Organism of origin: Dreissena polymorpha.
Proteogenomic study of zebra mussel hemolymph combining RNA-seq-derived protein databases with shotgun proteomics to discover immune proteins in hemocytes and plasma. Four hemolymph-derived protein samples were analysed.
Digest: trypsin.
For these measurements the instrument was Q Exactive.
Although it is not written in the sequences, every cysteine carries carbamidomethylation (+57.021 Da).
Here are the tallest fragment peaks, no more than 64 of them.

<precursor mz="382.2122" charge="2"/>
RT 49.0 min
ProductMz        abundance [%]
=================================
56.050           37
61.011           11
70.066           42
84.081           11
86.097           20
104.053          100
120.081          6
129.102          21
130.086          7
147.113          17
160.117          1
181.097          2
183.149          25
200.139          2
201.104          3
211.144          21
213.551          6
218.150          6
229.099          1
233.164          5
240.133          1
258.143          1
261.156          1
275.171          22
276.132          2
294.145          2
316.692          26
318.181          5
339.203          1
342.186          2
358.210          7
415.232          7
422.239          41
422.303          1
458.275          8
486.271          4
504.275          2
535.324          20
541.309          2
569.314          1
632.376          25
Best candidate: MPLFGAK (high, 99%)
Calculated monoisotopic mass: 762.4098 Da
Precursor mass error: +0.0 ppm
Backbone bonds with an ion: 6 of 6
Protein: non-specific serine/threonine protein kinase (DPMN_004239, A0A9D4MPZ4)
Order not fixed by the main ion series: none
Fragment assignments:
104.053 → M immonium
70.066 → P immonium
422.239 → y4
316.692 → y6 2+
632.376 → y6
183.149 → PL-CO internal
275.171 → y3
129.102 → y1-H2O
211.144 → PL internal
535.324 → y5
86.097 → L/I immonium
147.113 → y1
84.081 → K-NH3 immonium
358.210 → PLF internal
130.086 → y1-NH3
415.232 → PLFG internal
218.150 → y2
120.081 → F immonium
318.181 → LFG internal
486.271 → PLFGA internal
201.104 → a2
342.186 → b3
200.139 → y2-H2O
276.132 → FGA internal
258.143 → y3-NH3
229.099 → b2